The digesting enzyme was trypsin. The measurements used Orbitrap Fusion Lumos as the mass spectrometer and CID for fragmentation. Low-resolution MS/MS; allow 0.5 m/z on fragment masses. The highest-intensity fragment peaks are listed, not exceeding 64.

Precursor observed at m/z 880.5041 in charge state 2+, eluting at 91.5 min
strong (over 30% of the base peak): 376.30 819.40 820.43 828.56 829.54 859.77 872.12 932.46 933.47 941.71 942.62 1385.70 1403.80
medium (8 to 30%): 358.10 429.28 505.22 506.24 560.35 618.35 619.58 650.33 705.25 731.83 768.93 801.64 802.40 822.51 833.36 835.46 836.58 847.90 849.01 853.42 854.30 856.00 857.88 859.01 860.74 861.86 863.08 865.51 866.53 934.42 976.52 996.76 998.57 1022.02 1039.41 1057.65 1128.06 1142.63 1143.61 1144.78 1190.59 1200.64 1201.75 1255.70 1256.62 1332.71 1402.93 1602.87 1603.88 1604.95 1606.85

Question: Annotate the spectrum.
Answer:
358.10  b1+
376.30  y1+
429.28  b2+
505.22  y2+
560.35  b3+
618.35  y3+
802.40  b6-NH3+
819.40  b6+
828.56  y5+
932.46  b7+
941.71  y6+
1142.63  b9+
1143.61  y8+
1144.78  y8+ iso1
1200.64  y9+
1255.70  b10+
1402.93  y11+

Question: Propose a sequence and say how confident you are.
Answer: [TMT6plex]-QAMGSDLPIIEK[TMT6plex] - 0.99